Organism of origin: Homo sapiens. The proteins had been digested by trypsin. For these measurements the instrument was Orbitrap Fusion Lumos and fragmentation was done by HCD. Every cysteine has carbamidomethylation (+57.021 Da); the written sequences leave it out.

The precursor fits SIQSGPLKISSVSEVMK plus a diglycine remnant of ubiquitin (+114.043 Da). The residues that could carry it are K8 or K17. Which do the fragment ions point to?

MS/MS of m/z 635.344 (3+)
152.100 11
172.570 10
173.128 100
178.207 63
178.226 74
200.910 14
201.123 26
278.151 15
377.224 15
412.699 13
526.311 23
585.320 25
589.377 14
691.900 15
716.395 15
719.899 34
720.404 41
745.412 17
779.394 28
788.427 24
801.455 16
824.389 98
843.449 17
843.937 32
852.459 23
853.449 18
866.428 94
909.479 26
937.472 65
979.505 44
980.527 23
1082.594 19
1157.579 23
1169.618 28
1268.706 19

The signal assigned to y7 at 779.394, y8 at 866.428 and y9 at 979.505 is compatible with K8 and not with K17. The modification is on K8: SIQSGPLK[GG]ISSVSEVMK.

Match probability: 99%
Annotation:
* 173.128 = a2
* 201.123 = b2
* 278.151 = y2
* 377.224 = y3
* 716.395 = y12^2+
* 779.394 = y7
* 788.427 = y14^2+
* 843.449 = y15-H2O^2+
* 843.937 = y15-NH3^2+
* 852.459 = y15^2+
* 866.428 = y8
* 979.505 = y9